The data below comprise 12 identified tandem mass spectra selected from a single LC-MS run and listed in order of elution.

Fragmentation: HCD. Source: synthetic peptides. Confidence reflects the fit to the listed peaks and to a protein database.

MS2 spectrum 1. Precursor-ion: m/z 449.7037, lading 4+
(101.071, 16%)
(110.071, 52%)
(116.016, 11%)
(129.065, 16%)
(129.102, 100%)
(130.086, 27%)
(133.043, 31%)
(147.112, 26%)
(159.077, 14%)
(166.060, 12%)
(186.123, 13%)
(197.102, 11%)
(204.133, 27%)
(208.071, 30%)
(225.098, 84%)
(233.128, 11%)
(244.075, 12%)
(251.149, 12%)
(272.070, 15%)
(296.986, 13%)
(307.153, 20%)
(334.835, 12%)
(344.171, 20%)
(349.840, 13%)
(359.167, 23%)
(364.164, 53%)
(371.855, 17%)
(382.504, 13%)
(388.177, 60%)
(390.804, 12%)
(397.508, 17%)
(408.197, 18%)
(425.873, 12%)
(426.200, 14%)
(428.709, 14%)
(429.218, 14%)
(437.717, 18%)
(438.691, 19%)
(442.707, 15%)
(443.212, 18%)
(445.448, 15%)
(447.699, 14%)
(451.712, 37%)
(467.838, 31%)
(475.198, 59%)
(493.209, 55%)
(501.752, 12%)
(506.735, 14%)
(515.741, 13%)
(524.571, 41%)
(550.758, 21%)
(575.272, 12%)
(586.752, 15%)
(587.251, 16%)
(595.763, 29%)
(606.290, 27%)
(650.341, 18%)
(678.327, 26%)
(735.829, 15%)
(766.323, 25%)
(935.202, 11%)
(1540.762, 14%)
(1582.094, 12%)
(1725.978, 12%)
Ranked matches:
* SHTGERPHQC(+57.02)IEC(+57.02)GK (confidence 99%)
Calculated mass: 1794.7890 Da
Backbone bonds with an ion: 9 of 14
Ions assigned: [(101.071, "Imm-Q"), (110.071, "Imm-H"), (129.102, "y1-H2O+"), (130.086, "y1-NH3+"), (133.043, "Imm-C(cam)"), (147.112, "y1+"), (159.077, "internal TG"), (186.123, "y2-H2O+"), (197.102, "a2+"), (204.133, "y2+"), (225.098, "b2+"), (344.171, "b9+++"), (364.164, "y3+"), (397.508, "b10+++"), (438.691, "y7-H2O++"), (442.707, "b8-H2O++"), (445.448, "prec-NH3++++"), (447.699, "y7++"), (451.712, "b8++"), (475.198, "y4-H2O+"), (493.209, "y4+"), (506.735, "b9-H2O++"), (515.741, "b9++"), (524.571, "y13+++"), (586.752, "b10-H2O++"), (587.251, "b10-NH3++"), (595.763, "b10++"), (606.290, "y5+"), (735.829, "y12++"), (766.323, "y6+")]

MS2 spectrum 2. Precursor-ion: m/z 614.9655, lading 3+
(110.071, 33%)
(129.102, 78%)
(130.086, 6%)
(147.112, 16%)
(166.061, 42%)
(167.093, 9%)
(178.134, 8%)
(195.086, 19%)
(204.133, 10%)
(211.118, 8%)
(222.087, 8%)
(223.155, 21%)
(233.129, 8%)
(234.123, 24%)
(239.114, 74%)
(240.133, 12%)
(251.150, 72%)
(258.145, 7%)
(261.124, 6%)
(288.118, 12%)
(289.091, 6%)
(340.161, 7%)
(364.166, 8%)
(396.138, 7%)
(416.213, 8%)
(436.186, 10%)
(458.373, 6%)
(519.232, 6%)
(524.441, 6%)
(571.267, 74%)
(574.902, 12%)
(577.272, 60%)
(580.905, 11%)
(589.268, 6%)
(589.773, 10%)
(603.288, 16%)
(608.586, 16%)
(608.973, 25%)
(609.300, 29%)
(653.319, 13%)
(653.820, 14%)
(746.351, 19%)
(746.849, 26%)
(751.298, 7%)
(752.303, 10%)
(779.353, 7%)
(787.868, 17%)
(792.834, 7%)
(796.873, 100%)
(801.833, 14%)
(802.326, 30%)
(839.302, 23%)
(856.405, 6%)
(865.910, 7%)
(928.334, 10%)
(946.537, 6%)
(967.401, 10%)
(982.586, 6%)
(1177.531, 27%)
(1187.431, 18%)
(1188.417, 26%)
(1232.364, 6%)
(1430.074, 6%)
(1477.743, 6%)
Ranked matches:
* IHTGEKPLKC(+57.02)NEC(+57.02)EK (confidence 99%)
Calculated mass: 1841.8764 Da
Backbone bonds with an ion: 9 of 14
Ions assigned: [(110.071, "Imm-H"), (129.102, "y1-H2O+"), (130.086, "y1-NH3+"), (147.112, "y1+"), (223.155, "a2+"), (251.150, "b2+"), (258.145, "y2-H2O+"), (288.118, "internal TGE"), (416.213, "internal TGEK"), (436.186, "y3+"), (577.272, "y14+++"), (589.268, "y9++"), (653.319, "y10++"), (653.820, "y10++ iso1"), (746.351, "y12++"), (746.849, "y12++ iso1"), (787.868, "y13-H2O++"), (796.873, "y13++"), (839.302, "y6+"), (856.405, "y14-H2O++"), (967.401, "y7+"), (1177.531, "y9+")]

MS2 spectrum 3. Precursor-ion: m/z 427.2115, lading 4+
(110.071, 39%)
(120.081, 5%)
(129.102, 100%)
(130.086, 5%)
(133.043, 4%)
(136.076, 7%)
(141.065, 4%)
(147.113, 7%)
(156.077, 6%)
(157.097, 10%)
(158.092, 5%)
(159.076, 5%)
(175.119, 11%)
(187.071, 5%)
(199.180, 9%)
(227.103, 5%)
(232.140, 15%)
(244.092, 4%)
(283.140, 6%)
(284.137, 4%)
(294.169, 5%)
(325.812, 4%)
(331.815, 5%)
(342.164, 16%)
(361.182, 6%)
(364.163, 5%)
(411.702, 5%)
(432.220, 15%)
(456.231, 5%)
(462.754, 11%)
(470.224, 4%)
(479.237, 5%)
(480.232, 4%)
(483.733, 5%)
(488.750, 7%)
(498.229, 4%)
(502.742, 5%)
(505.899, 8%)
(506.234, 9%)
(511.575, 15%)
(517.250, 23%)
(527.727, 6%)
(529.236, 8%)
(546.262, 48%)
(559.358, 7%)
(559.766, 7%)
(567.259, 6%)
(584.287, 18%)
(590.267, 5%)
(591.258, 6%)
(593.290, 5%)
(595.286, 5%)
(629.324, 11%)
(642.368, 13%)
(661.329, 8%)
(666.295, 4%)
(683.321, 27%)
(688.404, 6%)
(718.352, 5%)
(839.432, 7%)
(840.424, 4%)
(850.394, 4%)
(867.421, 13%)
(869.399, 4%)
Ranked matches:
* GVNNARQPWHNAEGR (confidence 99%)
Calculated mass: 1704.8193 Da
Backbone bonds with an ion: 11 of 14
Ions assigned: [(110.071, "Imm-H"), (129.102, "a2+"), (157.097, "b2+"), (158.092, "y1-NH3+"), (159.076, "internal EG-CO"), (175.119, "y1+"), (187.071, "internal EG"), (232.140, "y2+"), (284.137, "internal PW"), (342.164, "y6++"), (361.182, "y3+"), (432.220, "y4+"), (456.231, "internal NNAR"), (479.237, "y12+++"), (483.733, "y8++"), (517.250, "y13+++"), (529.236, "y5-NH3+"), (546.262, "y5+"), (661.329, "y11++"), (666.295, "y6-NH3+"), (683.321, "y6+"), (718.352, "y12++"), (869.399, "y7+")]

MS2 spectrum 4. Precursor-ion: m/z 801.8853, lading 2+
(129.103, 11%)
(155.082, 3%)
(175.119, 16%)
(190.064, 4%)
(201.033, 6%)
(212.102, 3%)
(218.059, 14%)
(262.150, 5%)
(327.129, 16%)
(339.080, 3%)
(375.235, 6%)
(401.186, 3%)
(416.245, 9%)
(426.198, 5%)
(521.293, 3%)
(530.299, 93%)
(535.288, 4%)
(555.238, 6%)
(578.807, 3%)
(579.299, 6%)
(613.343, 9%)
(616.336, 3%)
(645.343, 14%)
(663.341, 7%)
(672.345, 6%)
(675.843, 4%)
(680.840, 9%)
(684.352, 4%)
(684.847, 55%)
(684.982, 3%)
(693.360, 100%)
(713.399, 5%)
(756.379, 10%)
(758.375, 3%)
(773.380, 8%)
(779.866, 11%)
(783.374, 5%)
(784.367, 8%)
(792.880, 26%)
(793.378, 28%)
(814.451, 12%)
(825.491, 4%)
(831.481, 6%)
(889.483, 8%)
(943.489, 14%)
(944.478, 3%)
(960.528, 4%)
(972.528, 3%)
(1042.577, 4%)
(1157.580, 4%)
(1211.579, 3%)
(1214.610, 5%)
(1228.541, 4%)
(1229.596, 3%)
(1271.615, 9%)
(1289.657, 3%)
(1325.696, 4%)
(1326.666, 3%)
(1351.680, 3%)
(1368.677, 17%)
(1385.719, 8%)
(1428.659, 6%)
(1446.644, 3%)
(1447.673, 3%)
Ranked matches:
* GC(+57.02)PGGDVETAQRLSR (confidence 99%)
Calculated mass: 1601.7580 Da
Backbone bonds with an ion: 8 of 14
Ions assigned: [(155.082, "internal PG"), (175.119, "y1+"), (190.064, "a2+"), (212.102, "internal PGG"), (218.059, "b2+"), (262.150, "y2+"), (327.129, "internal PGGD"), (375.235, "y3+"), (416.245, "y7++"), (426.198, "internal PGGDV"), (521.293, "y9-H2O++"), (530.299, "y9++"), (555.238, "internal PGGDVE"), (578.807, "y10-H2O++"), (579.299, "y10-NH3++"), (684.352, "y13-H2O++"), (684.847, "y13-NH3++"), (693.360, "y13++"), (713.399, "y6-NH3+"), (773.380, "y14++"), (792.880, "prec-H2O++"), (793.378, "prec-NH3++"), (814.451, "y7-NH3+"), (831.481, "y7+"), (943.489, "y8-NH3+"), (960.528, "y8+"), (1042.577, "y9-NH3+"), (1157.580, "y10-NH3+"), (1214.610, "y11-NH3+"), (1228.541, "b12+"), (1368.677, "y13-NH3+"), (1385.719, "y13+"), (1428.659, "b14+")]

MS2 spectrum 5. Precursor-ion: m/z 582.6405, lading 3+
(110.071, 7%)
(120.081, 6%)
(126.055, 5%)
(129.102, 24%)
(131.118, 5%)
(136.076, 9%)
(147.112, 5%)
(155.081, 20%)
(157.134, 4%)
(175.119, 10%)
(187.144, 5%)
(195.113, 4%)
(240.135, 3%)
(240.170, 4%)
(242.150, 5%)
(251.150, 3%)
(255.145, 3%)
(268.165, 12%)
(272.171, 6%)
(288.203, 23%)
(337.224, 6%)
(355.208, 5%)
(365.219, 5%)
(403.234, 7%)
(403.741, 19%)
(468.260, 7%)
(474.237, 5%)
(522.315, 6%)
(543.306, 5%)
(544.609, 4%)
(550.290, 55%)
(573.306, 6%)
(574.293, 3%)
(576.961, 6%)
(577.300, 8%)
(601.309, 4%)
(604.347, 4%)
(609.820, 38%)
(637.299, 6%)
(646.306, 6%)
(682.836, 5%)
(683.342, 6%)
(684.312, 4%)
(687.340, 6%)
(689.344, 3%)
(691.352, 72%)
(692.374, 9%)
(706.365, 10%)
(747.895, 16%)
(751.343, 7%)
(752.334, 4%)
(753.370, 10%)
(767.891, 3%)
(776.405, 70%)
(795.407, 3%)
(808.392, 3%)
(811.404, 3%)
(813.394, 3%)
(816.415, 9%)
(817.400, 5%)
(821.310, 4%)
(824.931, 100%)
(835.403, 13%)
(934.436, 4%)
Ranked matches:
* PPGIYGPEEQRHLPR (confidence 99%)
Calculated mass: 1744.9009 Da
Backbone bonds with an ion: 10 of 14
Ions assigned: [(110.071, "Imm-H"), (136.076, "Imm-Y"), (155.081, "internal PG"), (175.119, "y1+"), (195.113, "b2+"), (251.150, "internal HL"), (255.145, "y2-NH3+"), (268.165, "internal PGI"), (272.171, "y2+"), (337.224, "a4+"), (365.219, "b4+"), (403.741, "y6++"), (468.260, "y7++"), (522.315, "y4+"), (550.290, "y14+++"), (576.961, "prec-NH3+++"), (577.300, "prec-NH3+++ iso1"), (601.309, "y10-NH3++"), (609.820, "y10++"), (682.836, "y11-NH3++"), (683.342, "y11-NH3++ iso1"), (691.352, "y11++"), (747.895, "y12++"), (767.891, "y13-NH3++"), (776.405, "y13++"), (811.404, "b8+"), (816.415, "y14-NH3++"), (824.931, "y14++")]

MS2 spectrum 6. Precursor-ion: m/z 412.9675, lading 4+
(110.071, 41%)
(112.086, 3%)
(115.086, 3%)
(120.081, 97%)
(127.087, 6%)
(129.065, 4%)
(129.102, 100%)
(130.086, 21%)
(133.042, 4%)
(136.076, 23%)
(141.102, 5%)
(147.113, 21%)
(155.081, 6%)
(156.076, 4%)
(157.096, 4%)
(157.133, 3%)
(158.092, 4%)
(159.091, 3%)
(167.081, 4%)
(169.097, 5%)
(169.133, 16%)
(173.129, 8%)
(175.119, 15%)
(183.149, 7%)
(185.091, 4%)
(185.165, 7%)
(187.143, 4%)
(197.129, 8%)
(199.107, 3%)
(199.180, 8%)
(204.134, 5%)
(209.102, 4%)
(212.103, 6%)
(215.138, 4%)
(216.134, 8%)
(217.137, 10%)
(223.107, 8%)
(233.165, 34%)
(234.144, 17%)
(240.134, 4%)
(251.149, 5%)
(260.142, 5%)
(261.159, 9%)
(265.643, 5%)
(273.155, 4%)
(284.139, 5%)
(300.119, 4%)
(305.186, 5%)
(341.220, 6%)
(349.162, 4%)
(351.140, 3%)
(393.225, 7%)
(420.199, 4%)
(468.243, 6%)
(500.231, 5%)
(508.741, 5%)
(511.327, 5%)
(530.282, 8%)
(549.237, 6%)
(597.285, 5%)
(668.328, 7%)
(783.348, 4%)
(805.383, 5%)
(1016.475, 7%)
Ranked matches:
* LFLMKPNHAEYASK (confidence 99%)
Calculated mass: 1647.8443 Da
Backbone bonds with an ion: 9 of 13
Ions assigned: [(110.071, "Imm-H"), (120.081, "Imm-F"), (129.102, "y1-H2O+"), (130.086, "y1-NH3+"), (136.076, "Imm-Y"), (147.113, "y1+"), (209.102, "internal HA"), (212.103, "internal PN"), (216.134, "y2-H2O+"), (233.165, "a2+"), (234.144, "y2+"), (260.142, "internal MK"), (261.159, "b2+"), (305.186, "y3+"), (349.162, "internal PNH"), (420.199, "internal PNHA"), (468.243, "y4+"), (500.231, "y9-NH3++"), (508.741, "y9++"), (549.237, "internal PNHAE"), (597.285, "y5+"), (668.328, "y6+"), (805.383, "y7+"), (1016.475, "y9+")]

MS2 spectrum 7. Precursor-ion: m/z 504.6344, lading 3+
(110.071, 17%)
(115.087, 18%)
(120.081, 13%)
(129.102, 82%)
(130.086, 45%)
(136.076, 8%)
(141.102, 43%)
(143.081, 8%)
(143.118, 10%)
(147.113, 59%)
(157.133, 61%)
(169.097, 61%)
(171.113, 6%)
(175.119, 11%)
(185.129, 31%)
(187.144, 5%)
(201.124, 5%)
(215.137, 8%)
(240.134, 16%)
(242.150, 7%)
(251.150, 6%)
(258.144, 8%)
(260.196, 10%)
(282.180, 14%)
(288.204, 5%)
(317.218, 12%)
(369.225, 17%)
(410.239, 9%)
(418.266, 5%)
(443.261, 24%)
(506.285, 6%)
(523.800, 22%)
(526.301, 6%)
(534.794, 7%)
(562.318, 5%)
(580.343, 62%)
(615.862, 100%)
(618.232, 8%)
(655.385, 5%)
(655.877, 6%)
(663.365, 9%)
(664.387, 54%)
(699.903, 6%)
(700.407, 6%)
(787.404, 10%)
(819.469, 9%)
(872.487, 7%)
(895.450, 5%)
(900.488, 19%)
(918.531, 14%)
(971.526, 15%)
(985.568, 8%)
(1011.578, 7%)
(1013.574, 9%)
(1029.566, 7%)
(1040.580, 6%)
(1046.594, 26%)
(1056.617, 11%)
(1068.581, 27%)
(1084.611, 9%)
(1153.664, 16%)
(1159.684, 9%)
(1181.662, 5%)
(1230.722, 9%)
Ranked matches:
* IAPAIQVRTGSTGLK (confidence 99%)
Calculated mass: 1510.8831 Da
Backbone bonds with an ion: 13 of 14
Ions assigned: [(129.102, "y1-H2O+"), (130.086, "y1-NH3+"), (141.102, "internal AP-CO"), (143.118, "internal GL-CO"), (147.113, "y1+"), (157.133, "a2+"), (169.097, "internal AP"), (171.113, "internal GL"), (185.129, "b2+"), (201.124, "y4-NH3++"), (240.134, "internal APA"), (242.150, "internal IQ"), (260.196, "y2+"), (282.180, "b3+"), (317.218, "y3+"), (410.239, "y8++"), (418.266, "y4+"), (443.261, "y13+++"), (523.800, "y10++"), (562.318, "y6+"), (580.343, "y11++"), (615.862, "y12++"), (655.385, "y13-H2O++"), (655.877, "y13-NH3++"), (663.365, "y7+"), (664.387, "y13++"), (699.903, "y14++"), (700.407, "y14++ iso1"), (819.469, "y8+"), (918.531, "y9+"), (1029.566, "y10-NH3+"), (1046.594, "y10+"), (1159.684, "y11+"), (1230.722, "y12+")]

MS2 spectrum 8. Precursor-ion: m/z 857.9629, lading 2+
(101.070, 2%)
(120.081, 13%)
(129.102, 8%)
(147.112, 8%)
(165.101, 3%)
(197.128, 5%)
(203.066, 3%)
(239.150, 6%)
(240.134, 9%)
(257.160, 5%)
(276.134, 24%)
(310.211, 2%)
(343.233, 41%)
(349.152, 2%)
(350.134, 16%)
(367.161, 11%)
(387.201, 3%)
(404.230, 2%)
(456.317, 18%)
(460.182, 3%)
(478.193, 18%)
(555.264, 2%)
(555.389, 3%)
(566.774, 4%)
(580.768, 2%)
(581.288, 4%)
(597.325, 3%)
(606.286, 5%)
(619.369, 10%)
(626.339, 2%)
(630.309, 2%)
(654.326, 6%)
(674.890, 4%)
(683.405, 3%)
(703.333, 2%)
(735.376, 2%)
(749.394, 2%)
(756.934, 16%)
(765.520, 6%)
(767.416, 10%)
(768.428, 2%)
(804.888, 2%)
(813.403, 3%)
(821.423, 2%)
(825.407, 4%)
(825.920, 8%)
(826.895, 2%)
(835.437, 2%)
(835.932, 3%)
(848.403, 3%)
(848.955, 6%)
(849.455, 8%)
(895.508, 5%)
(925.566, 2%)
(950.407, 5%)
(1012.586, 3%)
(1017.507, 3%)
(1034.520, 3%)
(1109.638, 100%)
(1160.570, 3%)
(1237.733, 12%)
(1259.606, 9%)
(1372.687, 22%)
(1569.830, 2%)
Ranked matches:
* SDFQKPSC(+57.02)PLVLPVK (confidence 99%)
Calculated mass: 1713.9124 Da
Backbone bonds with an ion: 11 of 14
Ions assigned: [(101.070, "Imm-Q"), (120.081, "Imm-F"), (129.102, "y1-H2O+"), (147.112, "y1+"), (197.128, "internal PV"), (203.066, "b2+"), (257.160, "internal QK"), (276.134, "internal FQ"), (310.211, "internal PLV"), (343.233, "y3+"), (350.134, "b3+"), (404.230, "internal FQK"), (456.317, "y4+"), (460.182, "b4-H2O+"), (478.193, "b4+"), (555.389, "y5+"), (580.768, "b10++"), (606.286, "b5+"), (619.369, "y11++"), (630.309, "b11++"), (654.326, "internal PSC(+57.02)PLV"), (674.890, "y12-NH3++"), (683.405, "y12++"), (703.333, "b6+"), (735.376, "b13++"), (756.934, "y13++"), (765.520, "y7+"), (848.955, "prec-H2O++"), (849.455, "prec-NH3++"), (950.407, "b8+"), (1012.586, "y9+"), (1109.638, "y10+"), (1237.733, "y11+"), (1259.606, "b11+"), (1372.687, "b12+")]

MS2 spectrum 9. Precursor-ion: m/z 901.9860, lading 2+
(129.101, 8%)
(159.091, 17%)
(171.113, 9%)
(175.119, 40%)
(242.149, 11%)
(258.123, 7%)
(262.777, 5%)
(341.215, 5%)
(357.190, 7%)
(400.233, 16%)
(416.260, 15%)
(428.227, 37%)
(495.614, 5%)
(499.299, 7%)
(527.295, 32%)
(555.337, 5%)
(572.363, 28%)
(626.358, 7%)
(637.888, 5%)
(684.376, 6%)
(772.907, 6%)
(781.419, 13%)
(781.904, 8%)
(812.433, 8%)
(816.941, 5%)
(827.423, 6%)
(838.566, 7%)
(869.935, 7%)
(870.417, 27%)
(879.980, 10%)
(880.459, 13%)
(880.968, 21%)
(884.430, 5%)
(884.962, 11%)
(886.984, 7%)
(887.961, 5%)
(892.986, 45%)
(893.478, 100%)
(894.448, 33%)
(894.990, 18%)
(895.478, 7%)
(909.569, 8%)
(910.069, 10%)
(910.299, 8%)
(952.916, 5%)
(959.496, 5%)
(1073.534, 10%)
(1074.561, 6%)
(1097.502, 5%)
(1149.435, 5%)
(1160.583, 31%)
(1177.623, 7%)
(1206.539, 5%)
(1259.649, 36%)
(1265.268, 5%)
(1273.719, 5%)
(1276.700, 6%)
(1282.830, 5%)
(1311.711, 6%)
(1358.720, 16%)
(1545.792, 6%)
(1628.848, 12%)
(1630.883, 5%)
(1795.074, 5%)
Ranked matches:
* VAAWVVSNFQERQLR (confidence 99%)
Calculated mass: 1801.9588 Da
Backbone bonds with an ion: 8 of 14
Ions assigned: [(159.091, "Imm-W"), (171.113, "b2+"), (175.119, "y1+"), (242.149, "b3+"), (258.123, "internal AW"), (357.190, "internal AWV"), (400.233, "a4+"), (416.260, "y3+"), (428.227, "b4+"), (499.299, "a5+"), (527.295, "b5+"), (555.337, "y4-NH3+"), (572.363, "y4+"), (626.358, "b6+"), (684.376, "y5-NH3+"), (772.907, "y12-NH3++"), (781.419, "y12++"), (812.433, "y6-NH3+"), (816.941, "y13++"), (892.986, "prec-H2O++"), (893.478, "prec-NH3++"), (959.496, "y7-NH3+"), (1073.534, "y8-NH3+"), (1160.583, "y9-NH3+"), (1177.623, "y9+"), (1259.649, "y10-NH3+"), (1358.720, "y11-NH3+"), (1628.848, "b14+")]

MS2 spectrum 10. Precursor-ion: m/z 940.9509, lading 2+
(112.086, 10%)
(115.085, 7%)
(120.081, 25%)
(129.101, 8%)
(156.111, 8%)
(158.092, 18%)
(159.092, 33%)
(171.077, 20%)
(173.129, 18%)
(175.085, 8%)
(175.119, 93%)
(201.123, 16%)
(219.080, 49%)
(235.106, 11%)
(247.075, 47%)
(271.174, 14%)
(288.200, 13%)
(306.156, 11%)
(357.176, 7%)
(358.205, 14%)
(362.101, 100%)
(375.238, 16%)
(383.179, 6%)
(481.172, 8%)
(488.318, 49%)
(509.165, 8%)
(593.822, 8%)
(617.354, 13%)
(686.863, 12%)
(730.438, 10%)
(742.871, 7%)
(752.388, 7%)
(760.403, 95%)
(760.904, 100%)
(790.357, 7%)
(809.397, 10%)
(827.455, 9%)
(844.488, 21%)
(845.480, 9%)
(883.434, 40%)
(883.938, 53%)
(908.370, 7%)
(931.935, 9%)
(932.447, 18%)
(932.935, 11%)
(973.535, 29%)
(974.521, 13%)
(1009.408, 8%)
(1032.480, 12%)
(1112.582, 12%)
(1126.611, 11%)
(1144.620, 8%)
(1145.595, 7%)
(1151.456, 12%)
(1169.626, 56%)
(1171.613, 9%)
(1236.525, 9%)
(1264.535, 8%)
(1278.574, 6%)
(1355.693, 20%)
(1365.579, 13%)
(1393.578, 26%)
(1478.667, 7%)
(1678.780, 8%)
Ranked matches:
* DMDFWGRENLELSLR (confidence 99%)
Calculated mass: 1879.8887 Da
Backbone bonds with an ion: 13 of 14
Ions assigned: [(112.086, "Imm-R-NH3"), (120.081, "Imm-F"), (158.092, "y1-NH3+"), (159.092, "Imm-W"), (173.129, "internal LS-CO"), (175.119, "y1+"), (201.123, "internal LS"), (219.080, "a2+"), (247.075, "b2+"), (271.174, "y2-NH3+"), (288.200, "y2+"), (357.176, "internal ENL"), (358.205, "y3-NH3+"), (362.101, "b3+"), (375.238, "y3+"), (481.172, "a4+"), (488.318, "y4+"), (509.165, "b4+"), (593.822, "y10++"), (617.354, "y5+"), (686.863, "y11++"), (730.438, "y6+"), (760.403, "y12++"), (760.904, "y12++ iso1"), (809.397, "y13-NH3++"), (827.455, "y7-NH3+"), (844.488, "y7+"), (883.434, "y14++"), (883.938, "y14++ iso1"), (908.370, "b7+"), (931.935, "prec-H2O++"), (932.447, "prec-NH3++"), (973.535, "y8+"), (1151.456, "b9+"), (1169.626, "y10-NH3+"), (1264.535, "b10+"), (1355.693, "y11-NH3+"), (1365.579, "a11+"), (1393.578, "b11+")]

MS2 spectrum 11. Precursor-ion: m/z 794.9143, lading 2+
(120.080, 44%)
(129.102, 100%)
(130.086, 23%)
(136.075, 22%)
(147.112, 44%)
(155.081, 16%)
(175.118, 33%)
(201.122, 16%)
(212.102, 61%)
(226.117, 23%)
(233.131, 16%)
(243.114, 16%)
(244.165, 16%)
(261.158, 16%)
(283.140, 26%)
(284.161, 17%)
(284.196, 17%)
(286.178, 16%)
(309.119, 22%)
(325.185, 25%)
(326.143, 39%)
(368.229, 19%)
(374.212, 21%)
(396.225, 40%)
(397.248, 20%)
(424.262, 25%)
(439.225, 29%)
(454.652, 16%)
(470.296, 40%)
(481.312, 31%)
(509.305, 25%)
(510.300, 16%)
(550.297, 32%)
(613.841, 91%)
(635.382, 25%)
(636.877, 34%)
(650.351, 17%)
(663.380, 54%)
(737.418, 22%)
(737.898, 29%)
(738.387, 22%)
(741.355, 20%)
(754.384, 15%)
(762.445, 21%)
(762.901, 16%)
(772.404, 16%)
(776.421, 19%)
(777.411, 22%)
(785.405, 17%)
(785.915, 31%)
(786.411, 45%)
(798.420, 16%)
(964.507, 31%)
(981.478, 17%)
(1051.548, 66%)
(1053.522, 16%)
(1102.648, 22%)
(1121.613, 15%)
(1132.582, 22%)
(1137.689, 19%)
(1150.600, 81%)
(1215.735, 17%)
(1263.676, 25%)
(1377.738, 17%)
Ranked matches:
* NPNIVSSSSDTRIAK (confidence 99%)
Calculated mass: 1587.8216 Da
Backbone bonds with an ion: 7 of 14
Ions assigned: [(129.102, "y1-H2O+"), (130.086, "y1-NH3+"), (147.112, "y1+"), (201.122, "y2-NH3+"), (212.102, "b2+"), (309.119, "b3-NH3+"), (325.185, "internal PNI"), (326.143, "b3+"), (439.225, "b4+"), (737.898, "y14++"), (785.915, "prec-H2O++"), (786.411, "prec-NH3++"), (964.507, "y9+"), (1051.548, "y10+"), (1132.582, "y11-H2O+"), (1150.600, "y11+"), (1263.676, "y12+"), (1377.738, "y13+")]

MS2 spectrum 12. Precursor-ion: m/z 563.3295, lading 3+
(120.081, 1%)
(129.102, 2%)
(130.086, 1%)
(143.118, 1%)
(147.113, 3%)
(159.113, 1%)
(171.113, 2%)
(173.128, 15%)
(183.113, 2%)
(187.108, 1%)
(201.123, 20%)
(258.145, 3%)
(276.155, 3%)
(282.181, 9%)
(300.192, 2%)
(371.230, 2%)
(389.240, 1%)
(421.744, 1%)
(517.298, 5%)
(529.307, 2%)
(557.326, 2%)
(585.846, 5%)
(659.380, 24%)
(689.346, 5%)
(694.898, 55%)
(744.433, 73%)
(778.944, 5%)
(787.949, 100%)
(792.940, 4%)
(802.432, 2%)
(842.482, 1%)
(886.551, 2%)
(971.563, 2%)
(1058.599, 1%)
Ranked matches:
* ISVAFLRVIGDQLEK (confidence 99%)
Calculated mass: 1686.9669 Da
Backbone bonds with an ion: 12 of 14
Ions assigned: [(120.081, "Imm-F"), (129.102, "y1-H2O+"), (130.086, "y1-NH3+"), (143.118, "internal VA-CO"), (147.113, "y1+"), (159.113, "internal SV-CO"), (171.113, "internal VA"), (173.128, "a2+"), (183.113, "b2-H2O+"), (187.108, "internal SV"), (201.123, "b2+"), (258.145, "y2-H2O+"), (276.155, "y2+"), (282.181, "b3-H2O+"), (300.192, "b3+"), (371.230, "b4+"), (389.240, "y3+"), (517.298, "y4+"), (529.307, "y9++"), (557.326, "prec-H2O+++"), (585.846, "y10++"), (659.380, "y11++"), (689.346, "y6+"), (694.898, "y12++"), (744.433, "y13++"), (778.944, "y14-H2O++"), (787.949, "y14++"), (802.432, "y7+"), (886.551, "b8+")]